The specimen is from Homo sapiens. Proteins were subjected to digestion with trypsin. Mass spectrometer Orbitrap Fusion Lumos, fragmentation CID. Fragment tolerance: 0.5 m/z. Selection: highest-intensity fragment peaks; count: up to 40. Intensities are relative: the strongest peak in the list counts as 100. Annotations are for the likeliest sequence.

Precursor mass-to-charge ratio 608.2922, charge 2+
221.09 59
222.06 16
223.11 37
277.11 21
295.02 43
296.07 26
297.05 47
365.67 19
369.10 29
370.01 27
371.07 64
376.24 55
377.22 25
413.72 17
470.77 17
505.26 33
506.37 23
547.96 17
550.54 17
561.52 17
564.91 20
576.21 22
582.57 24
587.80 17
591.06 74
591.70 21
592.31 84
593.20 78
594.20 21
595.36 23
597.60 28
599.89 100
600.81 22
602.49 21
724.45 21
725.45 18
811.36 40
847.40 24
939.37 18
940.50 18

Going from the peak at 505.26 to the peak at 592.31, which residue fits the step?
The match is serine (S): gap 87.05, residue mass 87.03.

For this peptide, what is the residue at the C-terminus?
Lysine (K)

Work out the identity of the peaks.
b2+ (277.11), y1+ (376.24), y2+ (505.26), y3+ (592.31), y6+ (939.37)

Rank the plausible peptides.
FEESMSEK(tmt) (95%)

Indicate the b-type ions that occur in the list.
b2.

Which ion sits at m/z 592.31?
The peak at m/z 592.31 is y3+: the last 3 residues (SEK), charge 1+.

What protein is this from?
Golgi apparatus protein 1 (GLG1, Q92896), residues 343 to 350.